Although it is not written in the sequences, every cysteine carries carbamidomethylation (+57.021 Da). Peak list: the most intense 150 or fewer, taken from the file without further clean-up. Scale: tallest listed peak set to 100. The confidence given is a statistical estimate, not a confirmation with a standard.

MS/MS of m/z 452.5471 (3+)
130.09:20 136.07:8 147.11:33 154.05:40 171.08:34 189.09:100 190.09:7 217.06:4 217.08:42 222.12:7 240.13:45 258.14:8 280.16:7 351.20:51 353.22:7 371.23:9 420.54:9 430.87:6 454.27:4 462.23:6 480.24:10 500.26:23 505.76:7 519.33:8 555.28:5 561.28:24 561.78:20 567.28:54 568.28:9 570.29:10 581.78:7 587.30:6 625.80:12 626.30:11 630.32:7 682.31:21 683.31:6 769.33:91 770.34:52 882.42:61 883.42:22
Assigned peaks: 147.11 y1, 351.20 y3, 480.24 y4, 567.28 y5, 682.31 y6, 769.33 y7, 882.42 y8, 505.76 y9 2+, 570.29 y10 2+, 217.08 b2, 587.30 b5, 130.09 y1-NH3, 462.23 y4-H2O, 561.28 y10-H2O 2+, 625.80 y11-H2O 2+, 189.09 a2, 240.13 EK-H2O internal, 258.14 EK internal, 353.22 EKI-H2O internal, 371.23 EKI internal, 190.09 a2 isotope, 561.78 y10-H2O 2+ isotope, 568.28 y5 isotope, 626.30 y11-H2O 2+ isotope, 683.31 y6 isotope, 770.34 y7 isotope, 883.42 y8 isotope
Assignment: SEEKISDSEGFK
Confidence in the match: 99%
Calculated monoisotopic mass: 1354.6252 Da; Mass error: -4.2 ppm; Intensity explained: 81%; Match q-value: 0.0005; From protein: Splicing factor, proline- and glutamine-rich (SFPQ, P23246); Position in protein: 268-279; Neutral mass: 1354.619 Da; Order not shown by the fragments: S1-E2, G10-F11

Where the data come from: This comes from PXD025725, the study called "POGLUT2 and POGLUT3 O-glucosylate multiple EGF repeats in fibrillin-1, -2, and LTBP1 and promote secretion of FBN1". In terms of species, the sample is from Homo sapiens. Experimental condition: strain: HEK293T; material: recombinant protein purified from conditioned medium; genotype: POGLUT2 and POGLUT3 double knockout; protein: FBN2 N-terminal fragment. The sample was digested using trypsin. Instrument: Q Exactive; fragmentation: HCD.